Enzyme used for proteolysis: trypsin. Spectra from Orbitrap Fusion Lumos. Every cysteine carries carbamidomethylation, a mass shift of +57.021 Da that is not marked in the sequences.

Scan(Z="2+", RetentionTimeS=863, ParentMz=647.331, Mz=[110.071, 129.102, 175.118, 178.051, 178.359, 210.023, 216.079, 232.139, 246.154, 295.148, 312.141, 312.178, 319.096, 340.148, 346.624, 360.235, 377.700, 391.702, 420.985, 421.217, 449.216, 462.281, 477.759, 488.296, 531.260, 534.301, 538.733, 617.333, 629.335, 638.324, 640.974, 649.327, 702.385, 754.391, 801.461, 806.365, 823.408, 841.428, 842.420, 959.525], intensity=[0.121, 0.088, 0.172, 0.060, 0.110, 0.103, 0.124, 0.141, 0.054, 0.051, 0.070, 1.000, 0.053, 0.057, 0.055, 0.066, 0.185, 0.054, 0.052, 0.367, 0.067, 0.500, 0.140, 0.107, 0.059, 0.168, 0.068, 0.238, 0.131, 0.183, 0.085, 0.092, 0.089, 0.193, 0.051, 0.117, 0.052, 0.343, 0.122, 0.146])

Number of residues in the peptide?
11 residues.

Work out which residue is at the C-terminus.
R = arginine.

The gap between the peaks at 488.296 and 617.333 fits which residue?
The distance between the peaks is 129.037, which fits the residue mass of glutamate (E), 129.043.

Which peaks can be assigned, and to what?
| m/z | ion |
|---|---|
| 175.118 | y_1 |
| 232.139 | y_2 |
| 360.235 | y_3 |
| 488.296 | y_4 |
| 617.333 | y_5 |
| 754.391 | y_6 |
| 377.700 | y_6++ |
| 841.428 | y_7 |
| 421.217 | y_7++ |
| 477.759 | y_8++ |
| 534.301 | y_9++ |
| 340.148 | b_3 |
| 806.365 | b_7 |
| 823.408 | y_7-H2O |
| 638.324 | parent-H2O++ |
| 110.071 | imm. H |

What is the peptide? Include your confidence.
[Gln->pyro-Glu]-QDLLSHEQKGR [99%]

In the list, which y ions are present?
y1, y2, y3, y4, y5, y6, y7, y8 and y9.

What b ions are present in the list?
b3 and b7.